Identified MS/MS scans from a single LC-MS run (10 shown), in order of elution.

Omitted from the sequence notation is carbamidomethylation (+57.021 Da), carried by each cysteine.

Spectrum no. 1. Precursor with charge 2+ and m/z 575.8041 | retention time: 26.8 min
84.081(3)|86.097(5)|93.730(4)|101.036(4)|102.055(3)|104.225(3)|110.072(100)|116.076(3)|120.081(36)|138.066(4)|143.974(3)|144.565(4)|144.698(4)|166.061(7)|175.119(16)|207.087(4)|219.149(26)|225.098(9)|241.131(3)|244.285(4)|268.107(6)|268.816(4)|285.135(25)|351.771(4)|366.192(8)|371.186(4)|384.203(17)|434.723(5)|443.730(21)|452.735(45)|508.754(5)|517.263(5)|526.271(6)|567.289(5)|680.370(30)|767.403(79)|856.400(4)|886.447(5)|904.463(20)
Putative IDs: {"VFHSTQYIR": "near certain"}
Precursor error: +0.5 ppm; Residues the ladder does not order: T5-I8
Peak identities: 86.097 is immonium L/I; 110.072 is immonium H; 120.081 is immonium F; 175.119 is y1; 207.087 is internal HS-H2O; 219.149 is a2; 225.098 is internal HS; 285.135 is internal FH; 366.192 is b3-H2O; 384.203 is b3; 443.730 is y7-H2O 2+; 452.735 is y7 2+; 517.263 is y8-H2O 2+; 526.271 is y8 2+; 567.289 is precursor-NH3 2+; 680.370 is y5; 767.403 is y6; 886.447 is y7-H2O; 904.463 is y7

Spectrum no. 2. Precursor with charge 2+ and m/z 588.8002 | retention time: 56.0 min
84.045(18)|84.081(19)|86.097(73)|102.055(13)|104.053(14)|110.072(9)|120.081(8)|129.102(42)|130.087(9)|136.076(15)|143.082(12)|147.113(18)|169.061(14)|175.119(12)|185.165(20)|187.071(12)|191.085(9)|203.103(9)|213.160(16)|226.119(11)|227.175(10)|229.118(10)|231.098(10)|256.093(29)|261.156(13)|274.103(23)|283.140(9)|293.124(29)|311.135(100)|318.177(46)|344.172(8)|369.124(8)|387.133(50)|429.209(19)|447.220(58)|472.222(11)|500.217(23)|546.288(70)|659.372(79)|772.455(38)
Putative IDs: {"EGSMLLVEGNK": "near certain"}
Precursor error: +0.2 ppm; Residues the ladder does not order: E1-G2
Peak identities: 84.045 is immonium E-H2O; 84.081 is immonium K-NH3; 86.097 is immonium L/I; 102.055 is a1; 104.053 is immonium M; 129.102 is y1-H2O; 130.087 is y1-NH3; 147.113 is y1; 169.061 is b2-H2O; 185.165 is internal LV-CO; 187.071 is b2; 213.160 is internal LV; 227.175 is internal LL; 229.118 is internal VE; 256.093 is b3-H2O; 261.156 is y2; 274.103 is b3; 318.177 is y3; 387.133 is b4-H2O; 429.209 is y4-H2O; 447.220 is y4; 500.217 is b5-H2O; 546.288 is y5; 659.372 is y6; 772.455 is y7

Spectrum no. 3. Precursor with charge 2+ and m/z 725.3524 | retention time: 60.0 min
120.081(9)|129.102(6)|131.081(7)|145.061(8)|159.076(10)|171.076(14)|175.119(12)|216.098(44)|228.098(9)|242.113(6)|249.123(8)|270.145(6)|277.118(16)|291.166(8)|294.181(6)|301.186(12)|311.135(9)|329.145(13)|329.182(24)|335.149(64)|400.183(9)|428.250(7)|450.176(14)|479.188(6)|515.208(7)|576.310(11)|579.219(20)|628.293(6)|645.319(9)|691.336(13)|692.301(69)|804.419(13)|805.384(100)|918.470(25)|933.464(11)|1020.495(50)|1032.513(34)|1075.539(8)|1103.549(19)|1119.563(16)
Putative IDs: {"ASSTANIILEDCR": "near certain"}
Precursor error: -1.9 ppm; Residues the ladder does not order: A1-S2, S3-T4
Peak identities: 131.081 is a2; 159.076 is b2; 175.119 is y1; 228.098 is b3-H2O; 329.145 is b4-H2O; 335.149 is y2; 400.183 is b5-H2O; 450.176 is y3; 515.208 is b6-NH3; 579.219 is y4; 628.293 is b7-NH3; 645.319 is b7; 692.301 is y5; 805.384 is y6; 918.470 is y7; 1032.513 is y8; 1103.549 is y9
Probably co-isolated: SGALVSEIDTTGAAR, charge 2, m/z 724.37; its peaks: 145.061 is b2; 216.098 is b3; 329.182 is b4; 428.250 is b5; 576.310 is y6; 691.336 is y7; 804.419 is y8; 933.464 is y9; 1020.495 is y10; 1119.563 is y11

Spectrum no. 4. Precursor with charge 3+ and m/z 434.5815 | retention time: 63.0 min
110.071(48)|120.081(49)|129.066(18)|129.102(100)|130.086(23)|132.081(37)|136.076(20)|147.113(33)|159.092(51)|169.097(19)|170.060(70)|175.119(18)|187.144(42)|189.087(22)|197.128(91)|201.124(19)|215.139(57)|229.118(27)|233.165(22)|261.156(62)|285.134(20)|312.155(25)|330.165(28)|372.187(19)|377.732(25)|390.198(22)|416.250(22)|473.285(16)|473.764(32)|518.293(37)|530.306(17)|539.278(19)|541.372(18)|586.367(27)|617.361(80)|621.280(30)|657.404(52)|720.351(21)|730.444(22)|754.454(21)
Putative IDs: {"ELLDTIVKENK": "near certain"}
Precursor error: -0.9 ppm; Residues the ladder does not order: E1-L2
Peak identities: 129.102 is y1-H2O; 130.086 is y1-NH3; 147.113 is y1; 215.139 is a2; 261.156 is y2; 312.155 is internal LDT-H2O; 330.165 is internal LDT; 372.187 is y3-H2O; 390.198 is y3; 416.250 is y7 2+; 473.764 is y8 2+; 518.293 is y4; 530.306 is y9 2+; 617.361 is y5; 730.444 is y6

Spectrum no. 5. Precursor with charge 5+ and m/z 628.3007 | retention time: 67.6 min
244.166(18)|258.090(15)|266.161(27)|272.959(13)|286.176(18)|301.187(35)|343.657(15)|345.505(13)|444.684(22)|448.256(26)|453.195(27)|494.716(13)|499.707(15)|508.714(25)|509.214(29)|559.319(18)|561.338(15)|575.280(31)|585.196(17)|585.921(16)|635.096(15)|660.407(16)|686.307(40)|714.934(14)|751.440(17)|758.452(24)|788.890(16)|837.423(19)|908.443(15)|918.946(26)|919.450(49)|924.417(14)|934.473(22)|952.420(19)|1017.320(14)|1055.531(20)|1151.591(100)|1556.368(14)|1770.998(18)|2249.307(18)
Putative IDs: {"TLAPGSHAEHDGQPYCHKPCYAVLFGPK": "very likely"}
Precursor error: +0.8 ppm; Residues the ladder does not order: T1-A3, P4-Q13, P14-Y15, C16-K18, P19-A22, P27-K28
Peak identities: 244.166 is y2; 286.176 is b3; 301.187 is y3; 448.256 is y4; 561.338 is y5; 660.407 is y6; 686.307 is internal PYCHK; 788.890 is y13 2+; 918.946 is y15 2+; 919.450 is y15 2+ iso1; 1151.591 is y10

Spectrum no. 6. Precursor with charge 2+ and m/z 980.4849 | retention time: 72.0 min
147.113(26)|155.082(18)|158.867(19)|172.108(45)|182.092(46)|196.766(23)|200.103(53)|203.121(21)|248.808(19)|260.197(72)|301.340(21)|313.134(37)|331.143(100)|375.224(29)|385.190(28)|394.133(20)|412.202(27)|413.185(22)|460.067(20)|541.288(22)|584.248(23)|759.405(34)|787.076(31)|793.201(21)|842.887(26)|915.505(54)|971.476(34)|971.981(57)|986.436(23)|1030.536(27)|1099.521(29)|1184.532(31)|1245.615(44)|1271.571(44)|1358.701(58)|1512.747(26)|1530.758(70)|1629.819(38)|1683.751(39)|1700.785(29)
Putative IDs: {"QAMVGDINTDRPGMVDLK": "near certain"}
Precursor error: -0.1 ppm; Residues the ladder does not order: Q1-A2, G5-D6, N8-T9, P12-V15
Peak identities: 147.113 is y1; 155.082 is internal PG; 172.108 is a2; 182.092 is b2-H2O; 200.103 is b2; 260.197 is y2; 313.134 is b3-H2O; 331.143 is b3; 375.224 is y3; 385.190 is internal PGMV; 412.202 is b4-H2O; 413.185 is b4-NH3; 584.248 is b6-H2O; 759.405 is y7; 915.505 is y8; 971.476 is precursor-H2O 2+; 971.981 is precursor-NH3 2+; 1030.536 is y9; 1184.532 is b11-NH3; 1245.615 is y11; 1358.701 is y12; 1512.747 is y14-H2O; 1530.758 is y14; 1629.819 is y15; 1683.751 is b16-NH3; 1700.785 is b16

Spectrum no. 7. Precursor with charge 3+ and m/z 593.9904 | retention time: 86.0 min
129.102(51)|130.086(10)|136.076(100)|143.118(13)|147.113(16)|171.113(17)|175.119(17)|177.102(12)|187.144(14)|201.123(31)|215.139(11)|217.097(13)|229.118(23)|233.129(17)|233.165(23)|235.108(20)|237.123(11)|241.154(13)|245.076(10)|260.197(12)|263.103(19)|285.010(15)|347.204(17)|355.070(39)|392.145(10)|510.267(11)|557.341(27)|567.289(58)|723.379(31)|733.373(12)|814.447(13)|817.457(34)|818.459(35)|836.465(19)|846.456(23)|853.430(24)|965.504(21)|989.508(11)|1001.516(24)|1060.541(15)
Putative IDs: {"VEKVPGGFIEDSYVLK": "very likely"}
Precursor error: +2.2 ppm; Residues the ladder does not order: V1-E2, K3-F8, E10-V14
Peak identities: 129.102 is y1-H2O; 130.086 is y1-NH3; 136.076 is immonium Y; 147.113 is y1; 201.123 is a2; 229.118 is b2; 260.197 is y2; 814.447 is b8; 853.430 is y7

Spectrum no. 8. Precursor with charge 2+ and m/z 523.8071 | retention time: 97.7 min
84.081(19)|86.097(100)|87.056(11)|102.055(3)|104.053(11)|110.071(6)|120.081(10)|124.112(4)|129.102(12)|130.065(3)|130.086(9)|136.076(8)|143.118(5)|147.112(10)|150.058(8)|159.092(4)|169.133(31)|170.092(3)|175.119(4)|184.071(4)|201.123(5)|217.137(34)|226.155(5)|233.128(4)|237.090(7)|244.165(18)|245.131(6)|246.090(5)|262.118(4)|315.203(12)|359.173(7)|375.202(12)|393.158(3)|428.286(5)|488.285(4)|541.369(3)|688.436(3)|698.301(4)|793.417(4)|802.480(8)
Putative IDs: {"IMNFLIAPK": "near certain"}
Precursor error: +0.2 ppm; Residues the ladder does not order: I1-M2
Peak identities: 84.081 is immonium K-NH3; 86.097 is immonium L/I; 87.056 is immonium N; 104.053 is immonium M; 120.081 is immonium F; 129.102 is y1-H2O; 130.086 is y1-NH3; 147.112 is y1; 217.137 is a2; 226.155 is y2-H2O; 244.165 is y2; 245.131 is b2; 246.090 is internal MN; 262.118 is internal NF; 315.203 is y3; 359.173 is b3; 375.202 is internal NFL; 393.158 is internal MNF; 428.286 is y4; 488.285 is internal NFLI; 541.369 is y5; 688.436 is y6; 802.480 is y7

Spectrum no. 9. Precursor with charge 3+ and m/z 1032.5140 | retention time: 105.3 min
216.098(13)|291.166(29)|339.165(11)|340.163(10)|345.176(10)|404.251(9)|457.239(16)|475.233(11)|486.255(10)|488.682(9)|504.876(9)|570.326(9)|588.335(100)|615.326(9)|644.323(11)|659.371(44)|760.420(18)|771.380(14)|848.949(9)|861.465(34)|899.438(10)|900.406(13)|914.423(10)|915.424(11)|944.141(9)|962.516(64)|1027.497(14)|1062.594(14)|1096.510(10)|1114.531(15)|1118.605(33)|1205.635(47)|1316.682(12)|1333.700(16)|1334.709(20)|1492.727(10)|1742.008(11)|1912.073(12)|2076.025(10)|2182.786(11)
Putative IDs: {"AAVSQWQQQSYLDSGIQSGVTTTAPSLSGK": "near certain"}
Precursor error: -0.2 ppm; Residues the ladder does not order: A1-Q5, W6-Q7, Y11-I16, G19-V20, P25-S26, S28-K30
Peak identities: 216.098 is internal SQ; 291.166 is y3; 345.176 is internal SGVT; 404.251 is y4; 457.239 is b5; 570.326 is y6-H2O; 588.335 is y6; 659.371 is y7; 760.420 is y8; 771.380 is b7; 861.465 is y9; 899.438 is b8; 962.516 is y10; 1027.497 is b9; 1096.510 is b10-H2O; 1114.531 is b10; 1118.605 is y12; 1205.635 is y13; 1333.700 is y14; 1334.709 is y14 iso1

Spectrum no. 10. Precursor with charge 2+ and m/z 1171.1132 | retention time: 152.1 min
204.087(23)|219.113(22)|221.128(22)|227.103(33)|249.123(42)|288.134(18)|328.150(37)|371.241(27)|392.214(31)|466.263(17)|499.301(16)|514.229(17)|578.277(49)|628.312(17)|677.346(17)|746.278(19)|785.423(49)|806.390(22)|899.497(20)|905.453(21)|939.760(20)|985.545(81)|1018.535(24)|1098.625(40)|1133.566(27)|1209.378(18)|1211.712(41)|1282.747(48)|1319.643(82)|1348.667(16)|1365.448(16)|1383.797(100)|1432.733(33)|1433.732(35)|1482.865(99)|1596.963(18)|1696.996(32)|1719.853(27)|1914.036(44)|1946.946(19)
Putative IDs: {"DGPSAGCTIVTALLSLATNQPVR": "near certain"}
Precursor error: +0.5 ppm; Residues the ladder does not order: D1-A5, G6-C7, S15-L16, A17-N19, P21-R23
Peak identities: 371.241 is y3; 499.301 is y4; 746.278 is b8; 785.423 is y7; 985.545 is y9; 1098.625 is y10; 1211.712 is y11; 1282.747 is y12; 1383.797 is y13; 1482.865 is y14; 1696.996 is y16; 1914.036 is y18
Probably co-isolated: TFFPETWIWDLVEVGESGTK, charge 2, m/z 1171.07; its peaks: 249.123 is b2; 392.214 is y4; 578.277 is y6; 677.346 is y7; 806.390 is y8; 905.453 is y9; 1133.566 is y11; 1319.643 is y12; 1432.733 is y13; 1719.853 is y15

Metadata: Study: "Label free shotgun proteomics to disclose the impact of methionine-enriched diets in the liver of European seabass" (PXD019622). The sample originates from Dicentrarchus labrax. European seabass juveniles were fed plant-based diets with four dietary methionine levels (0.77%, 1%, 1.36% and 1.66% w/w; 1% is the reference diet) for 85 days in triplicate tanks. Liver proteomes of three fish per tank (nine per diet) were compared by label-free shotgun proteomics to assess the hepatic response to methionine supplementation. Sample conditions: material: liver; time: 85 days of feeding. Proteolysis: trypsin. MS used: Q Exactive.